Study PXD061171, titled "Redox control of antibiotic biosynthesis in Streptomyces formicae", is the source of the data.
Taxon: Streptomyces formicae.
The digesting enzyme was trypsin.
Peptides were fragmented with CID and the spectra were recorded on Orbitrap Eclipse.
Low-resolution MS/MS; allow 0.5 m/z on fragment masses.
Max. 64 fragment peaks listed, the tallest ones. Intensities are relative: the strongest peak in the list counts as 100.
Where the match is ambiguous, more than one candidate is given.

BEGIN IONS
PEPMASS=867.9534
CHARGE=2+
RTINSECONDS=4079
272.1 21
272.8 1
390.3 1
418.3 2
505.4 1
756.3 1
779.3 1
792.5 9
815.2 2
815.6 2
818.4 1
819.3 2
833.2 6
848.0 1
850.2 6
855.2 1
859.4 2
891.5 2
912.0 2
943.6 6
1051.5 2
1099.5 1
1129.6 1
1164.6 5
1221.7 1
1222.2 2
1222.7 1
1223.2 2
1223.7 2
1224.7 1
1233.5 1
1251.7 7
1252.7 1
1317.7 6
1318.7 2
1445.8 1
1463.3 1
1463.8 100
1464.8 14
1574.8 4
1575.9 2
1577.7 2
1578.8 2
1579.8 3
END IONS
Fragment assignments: {"y2": 272.1, "y8": 943.6, "y12": 1317.7, "b1": 418.3, "b2": 505.4, "b5": 792.5, "b6": 891.5, "b7": 1051.5, "b8": 1164.6, "b9": 1251.7, "b11": 1463.8, "b9 isotope": 1252.7, "y12 isotope": 1318.7, "b11 isotope": 1464.8}
Match: [TMTpro]-LSTADVC[Carbamidomethyl]LSPDPR 0.99
Mods: a TMTpro tag on the N-terminus and carbamidomethylation on C7; Elemental formula: C67[13C]7H124N18[15N]2O25S; Theoretical neutral mass: 1733.8943 Da; Mass error: -1.2 ppm; Explained intensity: 76%; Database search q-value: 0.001; Protein: D-inositol 3-phosphate glycosyltransferase (KY5_0165c, A0A291Q0Y9); Organism: Streptomyces formicae; Neutral mass: 1733.892 Da; Stretches of unproven order: T3-D5, P10-D11, P12-R13